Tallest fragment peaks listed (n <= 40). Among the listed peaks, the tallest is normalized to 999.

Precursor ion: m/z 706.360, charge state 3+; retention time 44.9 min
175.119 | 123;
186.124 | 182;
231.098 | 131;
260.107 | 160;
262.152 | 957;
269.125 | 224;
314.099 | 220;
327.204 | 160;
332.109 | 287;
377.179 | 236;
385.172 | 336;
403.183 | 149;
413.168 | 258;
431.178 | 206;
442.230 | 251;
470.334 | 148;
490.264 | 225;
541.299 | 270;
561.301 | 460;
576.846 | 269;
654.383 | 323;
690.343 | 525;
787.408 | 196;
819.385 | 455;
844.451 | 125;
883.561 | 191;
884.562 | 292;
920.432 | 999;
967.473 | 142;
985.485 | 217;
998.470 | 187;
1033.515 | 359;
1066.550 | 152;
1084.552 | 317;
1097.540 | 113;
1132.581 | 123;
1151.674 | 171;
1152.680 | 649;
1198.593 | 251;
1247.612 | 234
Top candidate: ESN(deam)VLPTKEVIAEESVESR
Assignment confidence: 0.85
Competing matches: none of these (confidence 0.15)
Modifications: deamidation on N3
Chemical formula: C89H149N23O36
Calculated mass: 2116.0536 Da
Backbone bonds with an ion: 7 of 18
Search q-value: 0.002
Precursor neutral mass: 2116.058 Da
Annotation:
- 175.119: y1
- 262.152: y2
- 314.099: b3-H2O
- 327.204: int PTK
- 332.109: b3
- 403.183: a4
- 413.168: b4-H2O
- 431.178: b4
- 490.264: y4
- 787.408: y14++
- 1247.612: y11

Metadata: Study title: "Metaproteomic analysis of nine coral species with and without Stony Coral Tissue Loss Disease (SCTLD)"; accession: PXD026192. Recorded for this sample: organism: Pseudodiploria clivosa; material: coral nubbin (tissue with skeleton). Protein digestion was performed with trypsin. The data come from Orbitrap Fusion Lumos.